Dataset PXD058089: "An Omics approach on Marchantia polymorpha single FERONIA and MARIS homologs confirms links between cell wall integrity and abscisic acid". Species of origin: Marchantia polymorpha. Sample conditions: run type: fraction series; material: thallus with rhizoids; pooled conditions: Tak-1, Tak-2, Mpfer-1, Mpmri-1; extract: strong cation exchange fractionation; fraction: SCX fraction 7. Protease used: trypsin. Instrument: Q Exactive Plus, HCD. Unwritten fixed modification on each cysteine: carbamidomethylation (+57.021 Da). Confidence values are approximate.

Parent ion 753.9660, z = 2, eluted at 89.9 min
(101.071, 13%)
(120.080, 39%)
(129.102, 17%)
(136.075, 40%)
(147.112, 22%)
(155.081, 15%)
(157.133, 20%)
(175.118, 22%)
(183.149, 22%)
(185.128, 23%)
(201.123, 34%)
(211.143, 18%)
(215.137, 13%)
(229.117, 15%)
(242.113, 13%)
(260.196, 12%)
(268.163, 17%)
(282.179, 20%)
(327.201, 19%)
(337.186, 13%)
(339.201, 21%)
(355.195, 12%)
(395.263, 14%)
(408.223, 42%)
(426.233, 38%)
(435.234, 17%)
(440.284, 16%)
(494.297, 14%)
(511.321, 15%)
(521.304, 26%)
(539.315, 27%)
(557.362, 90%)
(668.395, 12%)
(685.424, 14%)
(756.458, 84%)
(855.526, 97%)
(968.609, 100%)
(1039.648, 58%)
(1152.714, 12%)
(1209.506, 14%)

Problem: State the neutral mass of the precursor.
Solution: With 1.00728 as the proton mass, (m/z − 1.00728) × 2 = 1505.917 Da.

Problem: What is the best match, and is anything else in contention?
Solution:
1. LSGPLALVAQPSLLK	99%

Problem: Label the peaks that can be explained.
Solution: 968.609 y9 | 855.526 y8 | 557.362 y5 | 756.458 y7 | 1039.648 y10 | 426.233 QPSL internal | 201.123 b2 | 539.315 b6 | 521.304 b6-H2O | 185.128 LA internal | 147.112 y1 | 183.149 PL-CO internal | 339.201 GPLA internal | 157.133 LA-CO internal | 282.179 PLA internal | 327.201 a4 | 211.143 PL internal | 268.163 GPL internal | 129.102 y1-H2O | 155.081 GP internal | 511.321 y10-H2O++ | 685.424 y6 | 395.263 PLAL internal | 101.071 immonium Q | 337.186 b4-H2O | 242.113 SGP internal | 668.395 y6-NH3 | 355.195 b4 | 260.196 y2

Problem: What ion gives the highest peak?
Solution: The ion y9 accounts for m/z 968.609: the last 9 residues (LVAQPSLLK), charge 1+.

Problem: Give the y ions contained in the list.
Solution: y1, y2, y5, y6, y7, y8, y9 and y10.

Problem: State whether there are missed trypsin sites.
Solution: No missed cleavages.

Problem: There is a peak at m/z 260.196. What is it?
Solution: m/z 260.196 is identified as y2, representing the last 2 residues (LK), charge 1+.